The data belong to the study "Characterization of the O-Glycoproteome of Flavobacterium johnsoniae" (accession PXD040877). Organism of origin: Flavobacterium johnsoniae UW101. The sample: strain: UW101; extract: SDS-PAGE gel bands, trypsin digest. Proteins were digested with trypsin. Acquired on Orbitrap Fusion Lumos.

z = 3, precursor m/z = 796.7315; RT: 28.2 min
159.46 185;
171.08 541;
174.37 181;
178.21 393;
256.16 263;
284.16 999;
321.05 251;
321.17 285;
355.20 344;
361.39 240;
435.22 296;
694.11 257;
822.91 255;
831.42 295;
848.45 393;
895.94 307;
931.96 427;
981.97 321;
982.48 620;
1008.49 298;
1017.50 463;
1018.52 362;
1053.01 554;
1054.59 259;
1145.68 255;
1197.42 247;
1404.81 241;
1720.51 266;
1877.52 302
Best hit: (+42.01)-AGLAATAESYKQHNQDLINSSK
Assignment confidence: long shot
Other candidates: -
What each peak is:
159.46 185 n/a;
171.08 541 b2;
174.37 181 n/a;
178.21 393 n/a;
256.16 263 a3;
284.16 999 b3;
321.05 251 n/a;
321.17 285 y3;
355.20 344 b4;
361.39 240 n/a;
435.22 296 y4;
694.11 257 n/a;
822.91 255 y14-NH3^2+;
831.42 295 y14^2+;
848.45 393 n/a;
895.94 307 y15^2+;
931.96 427 n/a;
981.97 321 y17^2+;
982.48 620 y17^2+ isotope;
1008.49 298 y18-H2O^2+;
1017.50 463 y18^2+;
1018.52 362 y9;
1053.01 554 y19^2+;
1054.59 259 n/a;
1145.68 255 n/a;
1197.42 247 n/a;
1404.81 241 n/a;
1720.51 266 n/a;
1877.52 302 n/a